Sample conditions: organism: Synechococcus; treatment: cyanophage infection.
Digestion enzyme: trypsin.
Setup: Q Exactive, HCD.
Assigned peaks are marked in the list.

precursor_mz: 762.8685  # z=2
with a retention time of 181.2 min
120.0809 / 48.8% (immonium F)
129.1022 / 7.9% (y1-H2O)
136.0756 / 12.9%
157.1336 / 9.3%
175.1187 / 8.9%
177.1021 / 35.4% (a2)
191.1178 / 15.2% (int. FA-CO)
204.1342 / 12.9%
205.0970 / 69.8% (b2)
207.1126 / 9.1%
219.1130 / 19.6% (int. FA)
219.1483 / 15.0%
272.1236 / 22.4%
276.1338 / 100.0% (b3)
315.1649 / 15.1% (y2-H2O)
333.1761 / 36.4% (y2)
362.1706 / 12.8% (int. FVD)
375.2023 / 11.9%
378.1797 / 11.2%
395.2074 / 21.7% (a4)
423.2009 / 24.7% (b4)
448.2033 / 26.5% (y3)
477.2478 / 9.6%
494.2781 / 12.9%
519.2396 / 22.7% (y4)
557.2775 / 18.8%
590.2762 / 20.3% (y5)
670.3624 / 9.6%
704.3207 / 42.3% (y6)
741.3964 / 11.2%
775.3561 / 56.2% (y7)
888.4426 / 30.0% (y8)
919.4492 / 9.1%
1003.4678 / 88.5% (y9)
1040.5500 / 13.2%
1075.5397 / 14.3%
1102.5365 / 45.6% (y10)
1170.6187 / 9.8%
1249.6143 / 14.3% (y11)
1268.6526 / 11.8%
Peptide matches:
- GFAFVDLANAADE(cam)K, 35%
- GFAFVDLANAADEK(cam), 35%
Localization is not certain.
Precursor neutral mass: 1523.722 Da